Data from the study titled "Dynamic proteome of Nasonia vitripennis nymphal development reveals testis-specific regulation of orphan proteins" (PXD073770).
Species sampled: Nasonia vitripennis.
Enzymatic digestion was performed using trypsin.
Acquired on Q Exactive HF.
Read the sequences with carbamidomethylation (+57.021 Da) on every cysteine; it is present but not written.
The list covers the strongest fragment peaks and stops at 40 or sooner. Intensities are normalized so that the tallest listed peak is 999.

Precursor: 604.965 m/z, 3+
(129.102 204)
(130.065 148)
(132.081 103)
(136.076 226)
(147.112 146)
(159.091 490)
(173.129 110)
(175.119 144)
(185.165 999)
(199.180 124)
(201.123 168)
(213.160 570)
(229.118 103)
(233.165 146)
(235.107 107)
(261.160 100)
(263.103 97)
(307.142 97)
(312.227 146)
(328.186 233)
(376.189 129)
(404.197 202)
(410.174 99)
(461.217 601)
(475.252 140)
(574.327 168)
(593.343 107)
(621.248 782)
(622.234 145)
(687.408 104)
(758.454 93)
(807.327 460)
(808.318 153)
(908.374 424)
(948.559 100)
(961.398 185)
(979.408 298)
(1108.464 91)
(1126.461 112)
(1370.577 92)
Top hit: LVVIDFFATWCGPCK
Estimated probability: 0.99
Modifications: only the fixed ones | Elemental formula: C85H125N19O21S2 | Backbone bonds with an ion: 11 of 14 | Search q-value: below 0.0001 | Neutral mass: 1811.873 Da | Residues whose order the peaks leave open: L1-V2, I4-F6
Labelled peaks: 129.102 is y1-H2O; 147.112 is y1; 159.091 is Imm-W; 185.165 is a2; 201.123 is int. ID-CO; 213.160 is b2; 229.118 is int. ID; 235.107 is int. DF-CO; 263.103 is int. DF; 307.142 is y2; 312.227 is b3; 328.186 is int. VID; 376.189 is int. IDF; 404.197 is y3; 410.174 is int. DFF; 461.217 is y4; 475.252 is int. VIDF; 621.248 is y5; 687.408 is b6; 807.327 is y6; 908.374 is y7; 961.398 is y8-H2O; 979.408 is y8; 1108.464 is y9-H2O